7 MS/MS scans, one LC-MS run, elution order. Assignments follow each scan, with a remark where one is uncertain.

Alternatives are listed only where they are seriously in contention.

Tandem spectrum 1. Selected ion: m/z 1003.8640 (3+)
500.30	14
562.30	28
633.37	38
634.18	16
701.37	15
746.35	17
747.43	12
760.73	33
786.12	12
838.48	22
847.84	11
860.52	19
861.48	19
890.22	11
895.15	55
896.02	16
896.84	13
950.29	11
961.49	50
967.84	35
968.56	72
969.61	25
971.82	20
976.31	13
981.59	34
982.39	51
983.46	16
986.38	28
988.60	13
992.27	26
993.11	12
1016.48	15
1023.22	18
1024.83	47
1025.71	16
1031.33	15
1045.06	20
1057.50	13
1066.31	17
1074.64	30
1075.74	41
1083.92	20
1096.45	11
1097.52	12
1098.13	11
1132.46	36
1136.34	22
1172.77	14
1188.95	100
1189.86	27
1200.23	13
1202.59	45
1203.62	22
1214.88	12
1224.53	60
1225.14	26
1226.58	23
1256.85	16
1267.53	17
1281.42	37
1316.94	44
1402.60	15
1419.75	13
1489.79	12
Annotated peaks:
500.30 → b7++
562.30 → y5
633.37 → y6
634.18 → y6 isotope
746.35 → y7
847.84 → b14++
860.52 → y8
961.49 → y9
968.56 → b16++
1024.83 → b17++
1074.64 → y10
1075.74 → b18++
1132.46 → b19++
1172.77 → y22-H2O++
1188.95 → b20++
1202.59 → y11
1203.62 → y11 isotope
1224.53 → b21++
1281.42 → y24++ or b22++
1316.94 → y25++ or b23++
1419.75 → b11
1489.79 → y14
Candidate peptides:
- (tmt)-FAAEHTIFASN(deam)TSSLQITNIANATTR	75%
- (tmt)-FAAEHTIFASNTSSLQITNIANATTR isolated at M+1	5%
Either deamidation, or the instrument picked a heavier isotope.
Precursor neutral mass: 3008.570 Da

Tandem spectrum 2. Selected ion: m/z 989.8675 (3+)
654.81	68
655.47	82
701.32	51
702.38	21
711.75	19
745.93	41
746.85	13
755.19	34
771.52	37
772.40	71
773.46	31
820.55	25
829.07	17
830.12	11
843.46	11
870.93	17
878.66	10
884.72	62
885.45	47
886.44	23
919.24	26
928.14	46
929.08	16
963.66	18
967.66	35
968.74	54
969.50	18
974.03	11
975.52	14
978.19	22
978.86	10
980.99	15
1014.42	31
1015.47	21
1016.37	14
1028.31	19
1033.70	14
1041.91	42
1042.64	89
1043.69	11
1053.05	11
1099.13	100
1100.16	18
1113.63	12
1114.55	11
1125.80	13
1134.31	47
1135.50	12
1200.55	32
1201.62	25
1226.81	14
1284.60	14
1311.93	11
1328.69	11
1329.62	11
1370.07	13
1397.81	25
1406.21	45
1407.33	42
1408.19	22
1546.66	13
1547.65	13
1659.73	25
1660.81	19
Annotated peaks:
654.81 → b7++
701.32 → y7
702.38 → y7 isotope
755.19 → b9++
771.52 → b3
772.40 → y8
773.46 → y8 isotope
820.55 → b10++
884.72 → b11++
885.45 → y9
886.44 → y9 isotope
928.14 → b12++
968.74 → b13-H2O++
1014.42 → y10
1015.47 → y10 isotope
1041.91 → b14++
1099.13 → y20++
1113.63 → y11
1134.31 → b16++
1200.55 → y12
1201.62 → y12 isotope
1328.69 → y13
1329.62 → y13 isotope
1546.66 → y15
1547.65 → y15 isotope
1659.73 → y16
1660.81 → y16 isotope
Candidate peptides:
- (tmt)-ALK(tmt)PPC(nem)DLSMQSVEIAGTTD(-h2o)GIR	50%
- (tmt)-ALK(tmt)PPC(nem)DLSMQSVEIAGTT(-h2o)DGIR	20%
- (tmt)-ALK(tmt)PPC(nem)DLSMQSVEIAGT(-h2o)TDGIR	20%
Same sequence; the site is what is uncertain.
Organism: Mus musculus
Precursor neutral mass: 2966.581 Da

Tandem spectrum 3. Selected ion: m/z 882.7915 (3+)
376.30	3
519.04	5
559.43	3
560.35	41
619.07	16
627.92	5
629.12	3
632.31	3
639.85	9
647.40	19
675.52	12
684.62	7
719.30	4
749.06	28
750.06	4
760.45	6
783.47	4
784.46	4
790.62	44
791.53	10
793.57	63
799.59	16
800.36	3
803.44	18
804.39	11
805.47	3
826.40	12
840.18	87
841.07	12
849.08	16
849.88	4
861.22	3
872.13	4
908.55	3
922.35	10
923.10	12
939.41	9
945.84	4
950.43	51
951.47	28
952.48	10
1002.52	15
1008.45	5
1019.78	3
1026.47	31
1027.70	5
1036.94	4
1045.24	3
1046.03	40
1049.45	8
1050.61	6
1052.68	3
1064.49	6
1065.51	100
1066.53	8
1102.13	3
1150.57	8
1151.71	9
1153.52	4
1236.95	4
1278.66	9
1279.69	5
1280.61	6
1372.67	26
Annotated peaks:
559.43 → y5
627.92 → b8++
749.06 → b10++
790.62 → b11-H2O++
799.59 → b11++
803.44 → y7
804.39 → y7 isotope
840.18 → b12-H2O++
849.08 → b12++
922.35 → b13++
950.43 → y8
951.47 → y8 isotope
1026.47 → a6
1049.45 → y9
1050.61 → y9 isotope
1102.13 → b16++
1150.57 → y10
1151.71 → b17++
1153.52 → b7
Candidate peptides:
- C(nem)HK(tmt)DDTVTIETVFPFDVAVR	99%
PTMs: N-ethylmaleimide on C1 and a TMT 6/10/11-plex tag on K3
Elemental formula: C116[13C]4H185N28[15N]O36S
Precursor mass error: +6.2 ppm
Explained intensity: 42%
Backbone bonds with an ion: 9 of 19
Organism: Mus musculus
Precursor neutral mass: 2645.353 Da
Order taken from the database: C1-V7, I9-E10, P14-F15, A18-R20

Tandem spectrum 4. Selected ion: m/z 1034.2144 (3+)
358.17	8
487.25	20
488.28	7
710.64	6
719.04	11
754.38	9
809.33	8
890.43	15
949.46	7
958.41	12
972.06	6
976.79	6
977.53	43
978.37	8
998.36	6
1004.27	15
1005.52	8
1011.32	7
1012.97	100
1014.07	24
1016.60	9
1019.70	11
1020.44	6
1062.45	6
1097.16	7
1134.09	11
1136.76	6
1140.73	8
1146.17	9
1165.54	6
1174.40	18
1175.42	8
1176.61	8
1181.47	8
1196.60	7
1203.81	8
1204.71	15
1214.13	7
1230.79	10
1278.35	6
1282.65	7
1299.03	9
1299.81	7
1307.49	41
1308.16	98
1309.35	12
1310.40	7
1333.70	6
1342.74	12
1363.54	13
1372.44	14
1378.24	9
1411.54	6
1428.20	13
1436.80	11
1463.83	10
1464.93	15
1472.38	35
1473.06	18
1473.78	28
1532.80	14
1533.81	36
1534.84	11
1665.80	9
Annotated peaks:
358.17 → b1
487.25 → b2
488.28 → b2 isotope
719.04 → y10++
754.38 → b5
890.43 → y13++
958.41 → b7
1019.70 → y15-H2O++
1136.76 → y17-H2O++
1174.40 → y18++
1204.71 → b17++
1230.79 → y19++
1278.35 → b18++
1308.16 → y21++
1372.44 → y22++
1428.20 → b21++
1436.80 → y10
1463.83 → b22++
Candidate peptides:
- (tmt)-QEPGLGFSFELTEQQ(deam)K(tmt)EFQATAR	55%
- (tmt)-QEPGLGFSFELTEQ(deam)QK(tmt)EFQATAR	30%
- (tmt)-QEPGLGFSFELTEQQK(tmt)EFQ(deam)ATAR	10%
Same sequence; the site is what is uncertain.
Organism: Mus musculus
Precursor neutral mass: 3099.621 Da

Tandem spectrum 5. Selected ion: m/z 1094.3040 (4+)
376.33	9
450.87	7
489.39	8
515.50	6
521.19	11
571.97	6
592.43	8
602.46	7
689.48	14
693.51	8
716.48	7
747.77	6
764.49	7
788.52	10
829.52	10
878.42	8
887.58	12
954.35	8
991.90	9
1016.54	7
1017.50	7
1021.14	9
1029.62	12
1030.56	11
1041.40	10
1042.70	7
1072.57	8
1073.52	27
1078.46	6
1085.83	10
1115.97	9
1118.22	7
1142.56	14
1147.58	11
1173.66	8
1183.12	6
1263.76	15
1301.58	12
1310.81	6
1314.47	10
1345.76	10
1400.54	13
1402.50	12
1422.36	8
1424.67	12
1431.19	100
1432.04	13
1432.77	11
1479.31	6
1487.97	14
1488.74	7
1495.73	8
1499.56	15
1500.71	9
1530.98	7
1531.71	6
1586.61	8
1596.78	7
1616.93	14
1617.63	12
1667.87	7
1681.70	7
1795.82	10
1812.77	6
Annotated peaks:
716.48 → b4
764.49 → y6
829.52 → b5
1021.14 → y24+++ or y8
1029.62 → b7
1078.46 → y26+++
1115.97 → y27+++
1142.56 → b8
1173.66 → y18-H2O++
1345.76 → y20++
1400.54 → b11
1402.50 → y21++
1431.19 → y22++
1487.97 → y23++
1495.73 → b12-H2O
1530.98 → y24++
1616.93 → y26++
1667.87 → b14-NH3
Candidate peptides:
- (tmt)-LMNQLAELNGSIGNYYQDVTDAQIK(tmt)N(deam)EQLESEMR	35%
- (tmt)-LMNQLAELNGSIGNYYQ(deam)DVTDAQIK(tmt)NEQLESEMR	15%
- (tmt)-LMNQLAELNGSIGN(deam)YYQDVTDAQIK(tmt)NEQLESEMR	10%
- (tmt)-LMNQLAELNGSIGNYYQDVTDAQIK(tmt)NEQ(deam)LESEMR	10%
Same sequence; the site is what is uncertain.
Precursor neutral mass: 4373.187 Da

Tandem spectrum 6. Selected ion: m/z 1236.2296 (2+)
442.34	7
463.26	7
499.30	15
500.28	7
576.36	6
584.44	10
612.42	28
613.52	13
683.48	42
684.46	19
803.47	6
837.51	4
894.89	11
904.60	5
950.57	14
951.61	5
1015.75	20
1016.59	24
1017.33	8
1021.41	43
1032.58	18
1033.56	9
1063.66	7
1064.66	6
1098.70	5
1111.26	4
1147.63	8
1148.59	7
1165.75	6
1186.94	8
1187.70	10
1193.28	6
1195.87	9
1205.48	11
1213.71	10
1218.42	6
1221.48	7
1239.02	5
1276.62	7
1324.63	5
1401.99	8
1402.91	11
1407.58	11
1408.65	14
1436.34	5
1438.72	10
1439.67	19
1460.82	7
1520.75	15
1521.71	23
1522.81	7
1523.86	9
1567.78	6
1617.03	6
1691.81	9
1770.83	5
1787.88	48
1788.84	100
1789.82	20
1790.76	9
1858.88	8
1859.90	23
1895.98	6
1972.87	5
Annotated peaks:
442.34 → b2
463.26 → y2
499.30 → b3
500.28 → b3 isotope
576.36 → y3
584.44 → a4
612.42 → b4
613.52 → b4 isotope
683.48 → b5
684.46 → b5 isotope
803.47 → y5
837.51 → b7
894.89 → y14++
904.60 → y6
950.57 → b8
951.61 → b8 isotope
1032.58 → y7
1033.56 → y7 isotope
1063.66 → b9
1064.66 → b9 isotope
1147.63 → y8
1148.59 → y8 isotope
1276.62 → y9
1407.58 → y10
1438.72 → b12
1520.75 → y11
1770.83 → y14-NH3
1787.88 → y14
1858.88 → y15
Candidate peptides:
- (tmt)-VIGLAPGILMEDQTNLLSK(tmt) isolated at M+1	98%
PTMs: a TMT 6/10/11-plex tag on the N-terminus and a TMT 6/10/11-plex tag on K19
Elemental formula: C105[13C]8H194N24[15N]2O32S
Explained intensity: 43%
Backbone bonds with an ion: 14 of 18
Organism: Mus musculus
Precursor neutral mass: 2470.445 Da (M+1 peak)
Order taken from the database: V1-I2, P6-G7, N15-L16, S18-K19

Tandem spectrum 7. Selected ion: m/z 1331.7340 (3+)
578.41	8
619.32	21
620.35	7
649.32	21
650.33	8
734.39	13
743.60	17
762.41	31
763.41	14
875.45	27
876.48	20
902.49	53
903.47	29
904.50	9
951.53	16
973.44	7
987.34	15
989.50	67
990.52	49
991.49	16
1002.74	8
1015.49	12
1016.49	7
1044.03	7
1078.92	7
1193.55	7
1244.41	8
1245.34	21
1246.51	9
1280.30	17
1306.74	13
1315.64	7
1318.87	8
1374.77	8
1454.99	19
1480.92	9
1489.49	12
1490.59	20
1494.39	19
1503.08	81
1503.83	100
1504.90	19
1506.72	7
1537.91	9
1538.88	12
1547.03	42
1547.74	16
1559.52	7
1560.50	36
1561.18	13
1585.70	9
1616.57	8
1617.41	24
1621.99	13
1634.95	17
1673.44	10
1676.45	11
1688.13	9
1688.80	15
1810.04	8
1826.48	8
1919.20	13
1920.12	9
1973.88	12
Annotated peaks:
578.41 → b3
619.32 → y3
620.35 → y3 isotope
649.32 → b4
650.33 → b4 isotope
734.39 → y4
743.60 → y9++
762.41 → b5
763.41 → b5 isotope
875.45 → b6
902.49 → y6
903.47 → y6 isotope
989.50 → b7
990.52 → b7 isotope
1015.49 → y7
1016.49 → y7 isotope
1044.03 → y15++
1078.92 → y16++
1480.92 → b23-H2O++
1503.08 → y23++
1616.57 → y25++
1688.13 → b27++
Candidate peptides:
- (tmt)-NFSAIINPPQAC(nem)ILAIGAS(fo)EDK(tmt)LIPADNEK(tmt)	35%
Precursor neutral mass: 3992.180 Da

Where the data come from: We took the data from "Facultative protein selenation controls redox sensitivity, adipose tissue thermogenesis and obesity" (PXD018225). Organism: Mus musculus. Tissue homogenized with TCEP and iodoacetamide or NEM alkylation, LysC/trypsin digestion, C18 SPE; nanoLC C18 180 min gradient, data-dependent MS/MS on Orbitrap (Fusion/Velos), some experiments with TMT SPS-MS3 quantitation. Cleavage enzyme: trypsin. Spectra were recorded on LTQ Orbitrap Velos using CID fragmentation. Expect fragment mass errors of up to 0.5 m/z.